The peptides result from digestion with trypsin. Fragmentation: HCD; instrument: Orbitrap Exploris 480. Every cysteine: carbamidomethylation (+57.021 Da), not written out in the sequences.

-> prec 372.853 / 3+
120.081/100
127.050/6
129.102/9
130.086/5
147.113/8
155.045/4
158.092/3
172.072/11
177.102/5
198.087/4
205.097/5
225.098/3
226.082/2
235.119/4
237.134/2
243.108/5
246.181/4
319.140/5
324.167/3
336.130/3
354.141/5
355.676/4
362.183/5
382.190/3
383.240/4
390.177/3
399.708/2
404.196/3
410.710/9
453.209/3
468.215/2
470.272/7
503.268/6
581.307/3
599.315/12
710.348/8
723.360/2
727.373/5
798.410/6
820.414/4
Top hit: FGNAQESHVK
P(correct): 0.99
PTMs: none; Elemental formula: C48H73N15O16; Theoretical neutral mass: 1115.5360 Da; Explained intensity: 82%; Peptide ends: one end was not made by the enzyme; Order not shown by the fragments: F1-G2
Peak annotations:
120.081/100 immonium F
127.050/6 ?
129.102/9 y1-18
130.086/5 y1-17
147.113/8 y1
155.045/4 ?
158.092/3 ?
172.072/11 internal-GN
177.102/5 a2
198.087/4 ?
205.097/5 b2
225.098/3 internal-SH
226.082/2 ?
235.119/4 ?
237.134/2 internal-HV
243.108/5 internal-GNA
246.181/4 y2
319.140/5 b3
324.167/3 internal-SHV
336.130/3 internal-ESH-18
354.141/5 internal-ESH
355.676/4 y6-17^2
362.183/5 a4
382.190/3 ?
383.240/4 y3
390.177/3 b4
399.708/2 y7^2
404.196/3 ?
410.710/9 ?
453.209/3 internal-ESHV
468.215/2 ?
470.272/7 y4
503.268/6 ?
581.307/3 y5-18
599.315/12 y5
710.348/8 y6-17
723.360/2 ?
727.373/5 y6
798.410/6 y7
820.414/4 ?